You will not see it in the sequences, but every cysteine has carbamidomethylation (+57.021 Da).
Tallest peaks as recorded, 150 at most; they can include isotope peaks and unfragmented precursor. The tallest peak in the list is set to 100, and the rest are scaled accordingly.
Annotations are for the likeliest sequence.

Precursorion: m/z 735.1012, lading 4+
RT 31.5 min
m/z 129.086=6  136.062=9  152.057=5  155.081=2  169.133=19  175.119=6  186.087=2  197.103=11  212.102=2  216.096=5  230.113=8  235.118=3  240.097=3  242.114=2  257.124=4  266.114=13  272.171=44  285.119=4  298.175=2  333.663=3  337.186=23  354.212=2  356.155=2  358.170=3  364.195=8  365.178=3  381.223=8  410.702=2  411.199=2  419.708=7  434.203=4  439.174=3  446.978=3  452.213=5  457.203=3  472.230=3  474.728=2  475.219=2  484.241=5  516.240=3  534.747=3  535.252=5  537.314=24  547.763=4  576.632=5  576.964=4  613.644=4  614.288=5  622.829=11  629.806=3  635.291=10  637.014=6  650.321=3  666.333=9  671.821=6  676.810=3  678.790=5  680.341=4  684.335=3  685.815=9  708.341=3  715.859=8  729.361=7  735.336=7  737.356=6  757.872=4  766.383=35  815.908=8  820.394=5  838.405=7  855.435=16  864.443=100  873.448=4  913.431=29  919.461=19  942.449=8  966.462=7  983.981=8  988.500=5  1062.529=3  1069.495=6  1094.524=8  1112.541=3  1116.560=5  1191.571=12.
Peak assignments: 175.119 y1; 272.171 y2; 439.174 y3; 635.291 y5; 671.821 y11++; 913.431 y16++; 186.087 b2; 684.335 b7; 1112.541 b11; 537.314 y5-H3PO4; 988.500 y9-H3PO4; 1116.560 y10-H3PO4; 622.829 y11-H3PO4++; 680.341 y12-H3PO4++; 715.859 y13-H3PO4++; 766.383 y14-H3PO4++; 815.908 y15-H3PO4++; 864.443 y16-H3PO4++; 266.114 b3-NH3; 364.195 b4-H2O; 365.178 b4-NH3; 452.213 b5-NH3; 737.356 b8-H2O; 838.405 b9-H2O; 966.462 b10-H2O; 1094.524 b11-H2O; 1191.571 b12-H2O; 155.081 internal-GP; 212.102 internal-TQ-H2O; 216.096 internal-SQ; 230.113 internal-TQ; 257.124 internal-QQ; 298.175 internal-PVT; 358.170 internal-TQQ; 484.241 internal-PVTAD
Top candidate: QGPVSQSATQQPVTADKQQGHEPVS[Phospho]PR, very strong, 99%
PTMs: phosphorylation on S25; Elemental formula: C119H194N39O46P; Theoretical neutral mass: 2936.3778 Da; Organism: Homo sapiens; Observed mass: 2936.376 Da; Residues the ladder does not order: Q1-G2, P3-S7, A8-Q11, P12-D16, K17-E22, P23-V24

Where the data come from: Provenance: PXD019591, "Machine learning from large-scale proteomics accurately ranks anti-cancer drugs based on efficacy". Material from Homo sapiens was analysed. Recorded for this sample: material: cancer cell line. Protease used: trypsin. Analysis was carried out on Q Exactive Plus.